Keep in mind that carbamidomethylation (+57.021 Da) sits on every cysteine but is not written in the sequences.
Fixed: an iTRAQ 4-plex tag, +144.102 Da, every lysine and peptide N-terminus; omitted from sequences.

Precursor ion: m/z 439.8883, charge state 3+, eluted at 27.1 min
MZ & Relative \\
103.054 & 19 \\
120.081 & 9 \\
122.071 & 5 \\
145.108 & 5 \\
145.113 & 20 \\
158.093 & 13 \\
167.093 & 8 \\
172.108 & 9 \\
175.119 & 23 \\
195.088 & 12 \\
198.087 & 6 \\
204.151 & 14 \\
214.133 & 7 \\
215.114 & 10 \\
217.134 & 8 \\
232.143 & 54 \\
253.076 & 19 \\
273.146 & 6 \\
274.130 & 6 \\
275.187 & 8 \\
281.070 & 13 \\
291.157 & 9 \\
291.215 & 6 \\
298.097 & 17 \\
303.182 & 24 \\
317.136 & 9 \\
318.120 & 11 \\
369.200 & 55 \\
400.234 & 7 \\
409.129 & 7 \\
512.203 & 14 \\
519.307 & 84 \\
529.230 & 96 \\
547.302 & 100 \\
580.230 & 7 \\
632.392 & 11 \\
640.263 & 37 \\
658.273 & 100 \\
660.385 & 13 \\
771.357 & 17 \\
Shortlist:
- SAPFIECHGR - confident
Calculated monoisotopic mass: 1316.6417 Da; Bonds covered: 8 of 9; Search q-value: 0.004; Neutral mass: 1316.643 Da; Order not shown by the fragments: H8-G9
Fragment ions: y1 +R = 175.119, y3 +HG = 369.200, y4 +C = 529.230, y5 +E = 658.273, y6 +I = 771.357, b1 +S = 232.143, b2 +A = 303.182, b3 +P = 400.234, b4 +F = 547.302, b5 +I = 660.385, y1-NH3 = 158.093, y2-NH3 = 215.114, y4-NH3 = 512.203, y5-H2O = 640.263, a2 = 275.187, a4 = 519.307, a5 = 632.392, internal HG-CO = 167.093, internal HG = 195.088, internal CH = 298.097, immonium F = 120.081

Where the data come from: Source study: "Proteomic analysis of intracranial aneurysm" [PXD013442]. In terms of species, the sample is from Homo sapiens. Sample conditions: material: brain vessel tissue; groups in itraq mix: control and three intracranial aneurysm subgroups (pooled). Enzymatic digestion was performed using trypsin. Fragmentation was carried out by HCD, with LTQ Orbitrap as the instrument.